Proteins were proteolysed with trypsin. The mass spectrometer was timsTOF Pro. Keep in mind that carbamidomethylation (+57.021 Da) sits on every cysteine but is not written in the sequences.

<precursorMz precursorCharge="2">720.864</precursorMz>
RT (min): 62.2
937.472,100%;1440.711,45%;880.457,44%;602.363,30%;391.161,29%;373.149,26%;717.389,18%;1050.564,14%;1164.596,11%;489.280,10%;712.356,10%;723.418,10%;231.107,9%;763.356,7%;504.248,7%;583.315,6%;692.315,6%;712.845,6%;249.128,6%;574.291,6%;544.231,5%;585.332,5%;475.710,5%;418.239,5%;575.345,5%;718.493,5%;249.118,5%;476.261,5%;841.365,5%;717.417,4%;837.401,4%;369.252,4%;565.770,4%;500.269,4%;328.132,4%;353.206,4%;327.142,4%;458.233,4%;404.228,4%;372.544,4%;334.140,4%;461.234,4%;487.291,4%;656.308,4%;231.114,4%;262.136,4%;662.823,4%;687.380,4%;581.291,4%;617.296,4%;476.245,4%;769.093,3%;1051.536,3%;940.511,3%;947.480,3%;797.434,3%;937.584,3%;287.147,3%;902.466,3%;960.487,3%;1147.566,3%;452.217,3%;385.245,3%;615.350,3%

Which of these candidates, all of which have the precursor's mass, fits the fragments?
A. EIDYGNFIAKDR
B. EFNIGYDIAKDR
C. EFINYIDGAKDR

Candidate B.

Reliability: 0.99
Annotation:
937.472 → y8
1440.711 → precursor
880.457 → y7
602.363 → y5
391.161 → b3
373.149 → b3-18
717.389 → y6
1050.564 → y9
1164.596 → y10
489.280 → y4
712.356 → precursor-17^2
504.248 → b4
249.128 → a2
574.291 → y10-17^2
544.231 → b5-17
585.332 → y5-17
418.239 → y3
1147.566 → y10-17